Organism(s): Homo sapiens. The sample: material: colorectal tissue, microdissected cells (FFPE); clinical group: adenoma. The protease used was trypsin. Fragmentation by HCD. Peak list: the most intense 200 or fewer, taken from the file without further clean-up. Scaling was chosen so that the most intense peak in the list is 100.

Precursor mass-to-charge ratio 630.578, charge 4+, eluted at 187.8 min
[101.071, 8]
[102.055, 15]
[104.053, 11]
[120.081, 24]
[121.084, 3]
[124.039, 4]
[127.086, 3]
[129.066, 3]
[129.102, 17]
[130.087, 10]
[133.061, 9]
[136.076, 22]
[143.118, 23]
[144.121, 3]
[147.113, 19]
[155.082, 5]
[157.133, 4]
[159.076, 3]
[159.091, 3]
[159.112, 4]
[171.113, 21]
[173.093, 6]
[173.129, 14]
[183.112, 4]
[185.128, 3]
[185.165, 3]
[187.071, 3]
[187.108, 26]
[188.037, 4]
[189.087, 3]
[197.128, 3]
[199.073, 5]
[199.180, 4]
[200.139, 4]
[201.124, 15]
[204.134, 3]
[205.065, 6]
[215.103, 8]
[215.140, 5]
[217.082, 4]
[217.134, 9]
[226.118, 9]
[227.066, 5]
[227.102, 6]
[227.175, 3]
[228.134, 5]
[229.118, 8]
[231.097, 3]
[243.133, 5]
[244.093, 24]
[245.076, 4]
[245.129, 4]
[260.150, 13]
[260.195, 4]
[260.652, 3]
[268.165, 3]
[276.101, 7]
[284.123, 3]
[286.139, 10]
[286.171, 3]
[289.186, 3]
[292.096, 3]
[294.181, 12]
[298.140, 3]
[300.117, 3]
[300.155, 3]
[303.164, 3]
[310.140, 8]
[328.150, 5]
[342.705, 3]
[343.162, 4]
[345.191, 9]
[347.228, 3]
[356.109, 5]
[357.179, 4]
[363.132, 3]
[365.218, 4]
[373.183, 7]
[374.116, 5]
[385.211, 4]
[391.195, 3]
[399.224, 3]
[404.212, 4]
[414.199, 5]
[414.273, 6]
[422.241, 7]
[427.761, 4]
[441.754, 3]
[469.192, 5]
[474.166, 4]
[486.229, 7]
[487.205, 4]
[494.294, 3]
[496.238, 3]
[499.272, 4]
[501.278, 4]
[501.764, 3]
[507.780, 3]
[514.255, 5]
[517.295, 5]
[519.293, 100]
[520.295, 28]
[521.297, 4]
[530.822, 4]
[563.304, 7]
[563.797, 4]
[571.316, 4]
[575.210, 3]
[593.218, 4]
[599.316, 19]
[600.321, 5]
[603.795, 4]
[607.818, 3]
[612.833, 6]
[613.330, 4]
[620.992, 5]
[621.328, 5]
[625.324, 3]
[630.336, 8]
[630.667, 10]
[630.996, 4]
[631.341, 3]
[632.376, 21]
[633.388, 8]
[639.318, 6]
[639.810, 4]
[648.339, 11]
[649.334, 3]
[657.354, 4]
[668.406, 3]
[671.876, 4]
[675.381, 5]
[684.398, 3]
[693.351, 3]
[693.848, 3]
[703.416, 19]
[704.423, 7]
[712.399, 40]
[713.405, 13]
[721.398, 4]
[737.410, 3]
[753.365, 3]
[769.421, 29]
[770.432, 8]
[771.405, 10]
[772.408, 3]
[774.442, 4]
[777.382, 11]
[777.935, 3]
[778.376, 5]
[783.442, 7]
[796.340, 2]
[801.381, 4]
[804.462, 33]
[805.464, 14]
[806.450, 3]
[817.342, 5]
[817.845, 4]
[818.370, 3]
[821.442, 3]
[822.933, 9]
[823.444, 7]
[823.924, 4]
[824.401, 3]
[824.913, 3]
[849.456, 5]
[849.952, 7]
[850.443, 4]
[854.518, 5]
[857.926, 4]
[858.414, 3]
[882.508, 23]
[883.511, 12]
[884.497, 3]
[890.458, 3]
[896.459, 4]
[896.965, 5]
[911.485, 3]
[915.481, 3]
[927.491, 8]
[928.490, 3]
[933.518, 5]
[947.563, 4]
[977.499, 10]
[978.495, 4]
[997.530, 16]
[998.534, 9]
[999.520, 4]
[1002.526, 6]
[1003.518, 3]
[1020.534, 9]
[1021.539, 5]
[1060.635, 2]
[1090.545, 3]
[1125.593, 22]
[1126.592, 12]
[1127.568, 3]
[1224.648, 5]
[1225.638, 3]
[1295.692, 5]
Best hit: DVDRIIGLDQVAGM[Oxidation]SETALPGAFK
Probability: 0.99
Mods: oxidation on M14
Matched intensity: 63%
Residues whose order the peaks leave open: D1-V2, D3-R4, G13-M14, S15-E16
Interpreted peaks:
- 519.293: y5
- 712.399: b6
- 804.462: y8
- 769.421: b7
- 520.295: y5 13C
- 187.108: a2
- 120.081: F immonium
- 244.093: DQ internal
- 882.508: b8
- 143.118: IG-28 internal
- 1125.593: b10
- 632.376: y6
- 171.113: IG internal
- 147.113: y1
- 703.416: y7
- 599.316: b5
- 129.102: y1-18
- 997.530: b9
- 102.055: E immonium
- 201.124: LD-28 internal
- 805.464: y8 13C
- 260.150: y5(2+)
- 713.405: b6 13C
- 1126.592: b10 13C
- 294.181: y2
- 883.511: b8 13C
- 104.053: M immonium
- 286.139: GLD internal
- 130.087: y1-17
- 226.118: PGA internal
- 998.534: b9 13C
- 1020.534: y10
- 215.103: b2
- 229.118: LD internal
- 101.071: Q immonium
- 276.101: AGM[Oxidation] internal
- 704.423: y7 13C
- 422.241: y4
- 486.229: b4
- 563.304: b10(2+)
- 205.065: GM[Oxidation] internal
- 173.093: TA internal
- 612.833: b11(2+)
- 639.318: y13-18(2+)
- 1002.526: y10-18
- 600.321: b5 13C
- 1295.692: b12
- 414.199: GLDQ internal
- 1224.648: b11
- 228.134: QV internal
- 1021.539: y10 13C
- 199.073: SE-18 internal
- 155.082: PG internal
- 365.218: y3
- 521.297: y5 13C2
- 357.179: LDQ internal
- 199.180: II-28 internal
- 217.082: SE internal
- 343.162: DQV internal
- 499.272: b9(2+)
- 613.330: b11(2+) 13C
- 157.133: AL-28 internal
- 183.112: y3(2+)
- 603.795: y12-18(2+)
- 385.211: b7(2+)
- 639.810: y13-17(2+)
- 571.316: a5
- 200.139: QV-28 internal
- 441.754: b8(2+)
- 127.086: PG-28 internal
- 129.066: AG internal
- 185.128: AL internal
- 260.652: y5(2+) 13C
- 363.132: AGM[Oxidation]S internal
- 858.414: b16(2+)
- 227.175: II internal
- 753.365: y15-17(2+)
- 501.764: y10-18(2+)
- 189.087: SE-28 internal
- 144.121: IG-28 internal 13C
- 292.096: GM[Oxidation]S internal
- 399.224: IGLD internal
- 268.165: LPG internal
- 121.084: F immonium 13C
- 231.097: ET internal